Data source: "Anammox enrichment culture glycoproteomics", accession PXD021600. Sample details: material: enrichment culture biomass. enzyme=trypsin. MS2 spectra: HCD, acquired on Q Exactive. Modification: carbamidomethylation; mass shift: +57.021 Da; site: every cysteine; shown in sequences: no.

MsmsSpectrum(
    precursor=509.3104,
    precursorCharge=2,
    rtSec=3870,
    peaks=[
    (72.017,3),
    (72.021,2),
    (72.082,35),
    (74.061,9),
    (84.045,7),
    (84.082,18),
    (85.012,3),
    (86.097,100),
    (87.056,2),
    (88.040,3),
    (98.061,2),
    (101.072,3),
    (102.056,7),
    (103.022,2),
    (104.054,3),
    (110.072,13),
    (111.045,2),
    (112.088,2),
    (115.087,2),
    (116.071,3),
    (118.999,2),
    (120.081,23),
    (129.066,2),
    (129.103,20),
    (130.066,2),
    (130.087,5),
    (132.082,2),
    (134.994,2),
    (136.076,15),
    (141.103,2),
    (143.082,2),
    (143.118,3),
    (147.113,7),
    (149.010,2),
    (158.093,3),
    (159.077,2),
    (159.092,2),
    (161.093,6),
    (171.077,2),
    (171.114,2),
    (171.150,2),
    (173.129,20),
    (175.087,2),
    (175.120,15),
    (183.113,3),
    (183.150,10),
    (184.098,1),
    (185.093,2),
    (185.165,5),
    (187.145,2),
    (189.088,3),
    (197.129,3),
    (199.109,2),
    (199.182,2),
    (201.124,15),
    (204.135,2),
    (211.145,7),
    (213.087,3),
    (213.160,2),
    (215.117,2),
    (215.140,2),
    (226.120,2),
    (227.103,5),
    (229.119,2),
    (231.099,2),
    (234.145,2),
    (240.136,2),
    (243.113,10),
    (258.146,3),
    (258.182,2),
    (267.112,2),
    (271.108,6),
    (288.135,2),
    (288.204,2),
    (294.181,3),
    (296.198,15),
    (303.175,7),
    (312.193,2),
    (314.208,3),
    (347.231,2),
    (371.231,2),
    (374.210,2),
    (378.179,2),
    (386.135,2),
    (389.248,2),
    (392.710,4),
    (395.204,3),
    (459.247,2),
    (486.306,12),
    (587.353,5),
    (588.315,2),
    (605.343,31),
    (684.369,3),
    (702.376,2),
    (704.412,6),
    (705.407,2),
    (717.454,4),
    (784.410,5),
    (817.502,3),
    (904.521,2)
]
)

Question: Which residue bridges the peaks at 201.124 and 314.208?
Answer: Observed 113.084, residue mass 113.084, matched to leucine or isoleucine (L/I).

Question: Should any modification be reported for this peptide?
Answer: Modifications to report: none.

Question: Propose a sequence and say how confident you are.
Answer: LSIVPIYGR (very high, 99%)

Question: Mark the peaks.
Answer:
immonium L/I: 86.097
immonium V: 72.082
y(5): 605.343
a(2): 173.129
b(2): 201.124
y(1): 175.120
b(3)-H2O: 296.198
immonium Y: 136.076
internal-PI-CO: 183.150
y(5)++: 303.175
internal-PI: 211.145
y(6): 704.412
internal-IV-CO: 185.165
y(7): 817.502
b(3): 314.208
b(2)-H2O: 183.113
y(3): 395.204
internal-VP: 197.129
y(1)-NH3: 158.093
y(8): 904.521
y(3)-NH3: 378.179
immonium R-NH3: 112.088
y(5)-NH3: 588.315
y(2)-NH3: 215.117
internal-IV: 213.160
internal-PIY: 374.210